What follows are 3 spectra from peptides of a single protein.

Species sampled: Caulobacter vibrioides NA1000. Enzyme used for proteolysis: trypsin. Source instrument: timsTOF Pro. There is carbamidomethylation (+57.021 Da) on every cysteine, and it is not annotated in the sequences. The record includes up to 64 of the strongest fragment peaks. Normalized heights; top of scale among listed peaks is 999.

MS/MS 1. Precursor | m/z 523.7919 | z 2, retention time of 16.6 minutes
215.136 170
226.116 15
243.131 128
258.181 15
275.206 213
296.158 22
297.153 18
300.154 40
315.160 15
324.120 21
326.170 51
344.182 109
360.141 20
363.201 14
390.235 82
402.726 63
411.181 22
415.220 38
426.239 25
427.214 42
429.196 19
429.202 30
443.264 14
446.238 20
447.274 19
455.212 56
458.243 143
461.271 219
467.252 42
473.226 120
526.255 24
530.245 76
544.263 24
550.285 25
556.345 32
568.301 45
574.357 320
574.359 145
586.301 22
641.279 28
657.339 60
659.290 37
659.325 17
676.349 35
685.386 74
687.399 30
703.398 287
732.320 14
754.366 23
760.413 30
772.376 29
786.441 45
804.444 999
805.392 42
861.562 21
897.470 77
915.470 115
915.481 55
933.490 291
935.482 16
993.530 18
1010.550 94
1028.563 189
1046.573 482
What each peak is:
275.21,y2+
390.24,y3+
461.27,y4+
574.36,y5+
703.40,y6+
804.44,y7+
402.73,y7++
933.49,y8+
467.25,y8++
243.13,b2+
344.18,b3+
473.23,b4+
586.30,b5+
657.34,b6+
772.38,b7+
258.18,y2-NH3+
443.26,y4-H2O+
556.35,y5-H2O+
685.39,y6-H2O+
786.44,y7-H2O+
915.48,y8-H2O+
458.24,y8-H2O++
326.17,b3-H2O+
455.21,b4-H2O+
568.30,b5-H2O+
754.37,b7-H2O+
215.14,a2+
1046.57,prec+
300.15,internal-IAD
360.14,internal-ETE
415.22,internal-TEIA
429.20,internal-EIAD
Candidate: LETEIADKK
Probability: 99%
Other candidates: n/a

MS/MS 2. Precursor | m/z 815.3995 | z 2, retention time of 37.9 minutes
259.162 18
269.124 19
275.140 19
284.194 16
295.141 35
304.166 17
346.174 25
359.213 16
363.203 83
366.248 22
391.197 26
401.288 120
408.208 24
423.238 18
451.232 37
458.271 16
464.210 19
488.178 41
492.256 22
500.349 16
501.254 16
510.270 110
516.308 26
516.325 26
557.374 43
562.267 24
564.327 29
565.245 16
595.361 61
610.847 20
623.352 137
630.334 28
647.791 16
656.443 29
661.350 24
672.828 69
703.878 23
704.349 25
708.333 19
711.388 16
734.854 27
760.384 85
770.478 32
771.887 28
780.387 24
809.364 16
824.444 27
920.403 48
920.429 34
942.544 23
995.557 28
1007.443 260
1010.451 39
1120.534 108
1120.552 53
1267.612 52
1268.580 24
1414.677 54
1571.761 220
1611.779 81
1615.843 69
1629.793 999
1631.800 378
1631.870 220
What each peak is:
401.29,y3+
516.31,y4+
760.38,y6+
920.40,y7+
1007.44,y8+
1120.53,y9+
1267.61,y10+
1414.68,y11+
771.89,y12++
363.20,b3+
510.27,b4+
623.35,b5+
346.17,b3-NH3+
492.26,b4-H2O+
595.36,a5+
1629.79,prec+
423.24,internal-KFF
Candidate: SKFFLSCEDDLLR
Probability: 99%
Other candidates: n/a

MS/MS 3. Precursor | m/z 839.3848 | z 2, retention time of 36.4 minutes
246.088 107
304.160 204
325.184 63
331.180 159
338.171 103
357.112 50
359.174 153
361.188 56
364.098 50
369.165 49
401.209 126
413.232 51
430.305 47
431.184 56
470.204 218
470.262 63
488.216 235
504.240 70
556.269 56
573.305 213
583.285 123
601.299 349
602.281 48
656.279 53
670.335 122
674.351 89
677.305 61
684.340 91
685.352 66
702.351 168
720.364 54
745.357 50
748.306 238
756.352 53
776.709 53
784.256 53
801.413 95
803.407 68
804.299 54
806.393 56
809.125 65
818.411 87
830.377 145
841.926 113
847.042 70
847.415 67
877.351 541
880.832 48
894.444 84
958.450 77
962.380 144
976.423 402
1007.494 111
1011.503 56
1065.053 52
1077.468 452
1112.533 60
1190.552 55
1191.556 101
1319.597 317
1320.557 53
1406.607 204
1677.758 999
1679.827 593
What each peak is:
304.16,y2+
504.24,y4+
748.31,y6+
877.35,y7+
976.42,y8+
1077.47,y9+
1190.55,y10+
1319.60,y11+
745.36,y13++
246.09,b3+
359.17,b4+
488.22,b5+
601.30,b6+
702.35,b7+
801.41,b8+
470.20,b5-H2O+
583.29,b6-H2O+
684.34,b7-H2O+
331.18,a4+
573.31,a6+
674.35,a7+
830.38,prec-H2O++
1677.76,prec+
Candidate: GMGLEITVEDEAEER
Probability: 99%
Other candidates: n/a

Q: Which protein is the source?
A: Protein translocase subunit SecA (secA, B8H392).

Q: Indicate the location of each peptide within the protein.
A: GMGLEITVEDEAEER (532-546), LETEIADKK (549-557), SKFFLSCEDDLLR (596-608).

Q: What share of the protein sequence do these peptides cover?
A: Covered residues: 37/923 (4%).